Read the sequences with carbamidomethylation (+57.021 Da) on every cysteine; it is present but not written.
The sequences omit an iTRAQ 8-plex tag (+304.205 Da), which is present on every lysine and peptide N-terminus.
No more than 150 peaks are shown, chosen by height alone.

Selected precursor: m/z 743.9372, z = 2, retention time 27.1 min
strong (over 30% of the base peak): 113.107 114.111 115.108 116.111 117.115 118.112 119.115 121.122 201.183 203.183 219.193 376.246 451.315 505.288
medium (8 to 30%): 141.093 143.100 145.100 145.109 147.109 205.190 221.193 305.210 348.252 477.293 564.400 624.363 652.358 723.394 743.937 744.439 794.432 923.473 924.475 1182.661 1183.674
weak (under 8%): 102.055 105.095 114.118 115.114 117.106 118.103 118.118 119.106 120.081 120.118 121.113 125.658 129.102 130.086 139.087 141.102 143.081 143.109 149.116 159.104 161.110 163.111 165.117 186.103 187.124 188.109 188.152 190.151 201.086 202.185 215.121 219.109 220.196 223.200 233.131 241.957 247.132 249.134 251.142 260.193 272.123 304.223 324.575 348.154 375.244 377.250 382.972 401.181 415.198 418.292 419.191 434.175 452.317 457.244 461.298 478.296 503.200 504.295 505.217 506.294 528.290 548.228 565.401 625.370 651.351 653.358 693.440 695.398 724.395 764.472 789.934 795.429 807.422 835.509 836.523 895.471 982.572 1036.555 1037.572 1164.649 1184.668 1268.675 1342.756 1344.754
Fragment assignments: imm. E at 102.06, reporter at 113.11, reporter at 114.11, reporter at 114.12, reporter at 115.11, reporter at 115.11, reporter at 116.11, reporter at 117.11, reporter at 117.12, reporter at 118.10, reporter at 118.11, reporter at 118.12, reporter at 119.11, reporter at 119.12, reporter at 120.12, reporter at 121.11, reporter at 121.12, int(AAE) at 272.12, intact tag at 305.21, int(EFA) at 348.15, a1 at 348.25, b1 at 376.25, b1 isotope at 377.25, int(EFAA) at 419.19, y1 at 451.32, y1 isotope at 452.32, a2 at 477.29, a2 isotope at 478.30, b2 at 505.29, b2 isotope at 506.29, y2 at 564.40, y2 isotope at 565.40, a3 at 624.36, a3 isotope at 625.37, b3 at 652.36, b3 isotope at 653.36, y3 at 693.44, a4 at 695.40, b4 at 723.39, b4 isotope at 724.40, parent^2+ at 743.94, parent^2+ isotope at 744.44, y4 at 764.47, b5 at 794.43, b5 isotope at 795.43, y5 at 835.51, a6 at 895.47, b6 at 923.47, b6 isotope at 924.48, y6 at 982.57, b7 at 1036.56
Candidate: AEFAAEIK (99%)
Monoisotopic mass: 1485.8653 Da; Mass error: -3.6 ppm; Share of listed intensity explained: 70%; From protein: Ribulose bisphosphate carboxylase large chain (cbbL, B0JVL8); Position in protein: 250-257; Precursor neutral mass: 1485.860 Da

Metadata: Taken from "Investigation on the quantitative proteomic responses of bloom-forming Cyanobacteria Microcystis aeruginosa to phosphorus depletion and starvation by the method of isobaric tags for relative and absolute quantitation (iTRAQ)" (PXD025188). The specimen is from Microcystis aeruginosa. Experimental condition: strain: FACHB-905; material: cells; medium: BG-11 with varied phosphorus; time: 7 days; mixed conditions: phosphorus 5.4 mg/L (2 replicates), 0.054 mg/L (3 replicates), 0 mg/L (3 replicates); fraction: SCX fraction 7. Enzymatic digestion was performed using trypsin. Data were collected with HCD fragmentation on Q Exactive HF.